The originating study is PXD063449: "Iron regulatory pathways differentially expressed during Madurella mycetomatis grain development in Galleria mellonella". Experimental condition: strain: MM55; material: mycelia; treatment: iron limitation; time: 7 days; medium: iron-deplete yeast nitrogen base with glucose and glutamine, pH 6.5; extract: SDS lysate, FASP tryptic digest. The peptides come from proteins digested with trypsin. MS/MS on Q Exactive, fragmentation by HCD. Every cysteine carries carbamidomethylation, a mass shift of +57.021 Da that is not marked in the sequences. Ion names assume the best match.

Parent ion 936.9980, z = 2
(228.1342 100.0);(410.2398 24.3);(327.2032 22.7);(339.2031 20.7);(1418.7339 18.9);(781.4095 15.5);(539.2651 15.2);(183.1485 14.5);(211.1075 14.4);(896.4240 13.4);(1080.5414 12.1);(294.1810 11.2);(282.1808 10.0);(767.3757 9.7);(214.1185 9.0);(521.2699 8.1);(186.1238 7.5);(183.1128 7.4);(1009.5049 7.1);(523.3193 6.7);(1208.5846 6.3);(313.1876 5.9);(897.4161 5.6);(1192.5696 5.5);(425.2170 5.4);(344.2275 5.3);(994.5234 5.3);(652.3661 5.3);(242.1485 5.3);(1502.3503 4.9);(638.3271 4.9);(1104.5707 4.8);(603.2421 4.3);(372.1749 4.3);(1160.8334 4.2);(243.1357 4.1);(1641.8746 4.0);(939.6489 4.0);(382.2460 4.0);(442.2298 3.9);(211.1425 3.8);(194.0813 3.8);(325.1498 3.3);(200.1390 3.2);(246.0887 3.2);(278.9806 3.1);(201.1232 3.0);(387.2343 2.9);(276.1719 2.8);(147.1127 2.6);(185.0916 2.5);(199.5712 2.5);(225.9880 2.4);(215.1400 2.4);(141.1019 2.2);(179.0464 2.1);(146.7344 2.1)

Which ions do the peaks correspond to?
147.11: y1 +K
294.18: y2 +F
425.22: y3 +M
539.27: y4 +N
638.33: y5 +V
767.38: y6 +E
896.42: y7 +E
1009.50: y8 +I
1080.54: y9 +A
1208.58: y10 +Q
1418.73: y12 +PI
228.13: b2 +LN
327.20: b3 +V
276.17: y2-H2O
211.11: b2-NH3
200.14: a2
183.15: internal PI-CO
186.12: internal NV-CO
211.14: internal PI
214.12: internal NV
215.14: internal IE-CO
242.15: internal IQ
243.14: internal IE
246.09: internal NM
313.19: internal IQA
339.20: internal QPI
372.17: internal IEE
410.24: internal PIQA
442.23: internal QAIE
652.37: internal PIQAIE

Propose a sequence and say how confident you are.
LNVQPIQAIEEVNMFK (high)

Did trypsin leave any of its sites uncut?
There are none.

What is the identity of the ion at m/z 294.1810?
At m/z 294.1810: y2, corresponding to the last 2 residues (FK), charge 1+.

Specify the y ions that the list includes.
y1, y2, y3, y4, y5, y6, y7, y8, y9, y10 and y12.

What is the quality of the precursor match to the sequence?
Compared with the calculated m/z (936.9980), the error amounts to 0.0 ppm.